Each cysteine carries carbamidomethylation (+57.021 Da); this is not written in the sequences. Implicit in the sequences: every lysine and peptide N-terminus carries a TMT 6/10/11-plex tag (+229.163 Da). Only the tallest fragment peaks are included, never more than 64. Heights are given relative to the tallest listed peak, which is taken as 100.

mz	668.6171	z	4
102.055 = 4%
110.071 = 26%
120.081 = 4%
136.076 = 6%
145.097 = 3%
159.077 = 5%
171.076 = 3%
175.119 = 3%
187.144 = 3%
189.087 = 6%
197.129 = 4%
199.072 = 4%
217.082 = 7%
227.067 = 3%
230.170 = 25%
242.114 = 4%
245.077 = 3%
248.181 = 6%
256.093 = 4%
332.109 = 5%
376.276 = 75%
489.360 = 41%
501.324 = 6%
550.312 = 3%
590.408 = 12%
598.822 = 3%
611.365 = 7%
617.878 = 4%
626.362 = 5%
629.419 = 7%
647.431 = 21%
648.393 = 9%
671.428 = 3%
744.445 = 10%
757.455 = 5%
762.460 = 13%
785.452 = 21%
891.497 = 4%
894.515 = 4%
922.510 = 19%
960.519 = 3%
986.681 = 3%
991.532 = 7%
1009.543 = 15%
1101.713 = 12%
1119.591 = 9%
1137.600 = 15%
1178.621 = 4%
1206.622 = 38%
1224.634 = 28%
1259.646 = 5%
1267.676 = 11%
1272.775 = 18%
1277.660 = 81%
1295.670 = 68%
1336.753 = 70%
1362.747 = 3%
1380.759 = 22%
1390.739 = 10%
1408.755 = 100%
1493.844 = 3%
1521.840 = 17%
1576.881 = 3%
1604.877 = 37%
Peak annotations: [(1408.755, "b11"), (1277.660, "b10-H2O"), (376.276, "y1"), (1295.670, "b10"), (489.360, "y2"), (1206.622, "b9-H2O"), (1604.877, "b13-H2O"), (1224.634, "b9"), (110.071, "immonium H"), (230.170, "cleaved tag"), (1380.759, "a11"), (647.431, "y4"), (785.452, "b5"), (922.510, "b6"), (1521.840, "b12"), (1009.543, "b7"), (1137.600, "b8"), (762.460, "y5"), (590.408, "y3"), (1267.676, "a10"), (744.445, "y5-H2O"), (1390.739, "b11-H2O"), (1119.591, "b8-H2O"), (648.393, "b4"), (217.082, "int(SE)"), (629.419, "y4-H2O"), (991.532, "b7-H2O"), (189.087, "int(SE-CO)"), (501.324, "b3"), (159.077, "int(SA)"), (332.109, "int(SED)"), (757.455, "a5"), (102.055, "immonium E"), (894.515, "a6"), (199.072, "int(SE-H2O)"), (120.081, "immonium F"), (891.497, "y6"), (227.067, "int(ED-H2O)"), (960.519, "y7-H2O"), (1493.844, "a12"), (245.077, "int(ED)")]
Call: SLAFHHSQSALLTASEDGTLK
Reliability: 0.99
PTMs: only the fixed ones
Theoretical neutral mass: 2670.4383 Da
Explained intensity: 82%
Cleavages seen: 16 of 20
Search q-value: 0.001
From protein: Striatin-4 (STRN4, Q9NRL3)
Location: 443-463
Observed mass: 2670.439 Da

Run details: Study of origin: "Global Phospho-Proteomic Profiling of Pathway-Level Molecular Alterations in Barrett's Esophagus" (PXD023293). The sample was taken from Homo sapiens. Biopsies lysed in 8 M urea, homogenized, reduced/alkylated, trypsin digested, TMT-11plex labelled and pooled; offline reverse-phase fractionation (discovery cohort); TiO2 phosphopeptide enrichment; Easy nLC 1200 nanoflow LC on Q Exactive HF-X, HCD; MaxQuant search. Cleavage enzyme: trypsin. The measurements were made on Q Exactive HF-X. These are deconvoluted peaks, so an ion of higher charge, the precursor included, can appear at its 1+ m/z.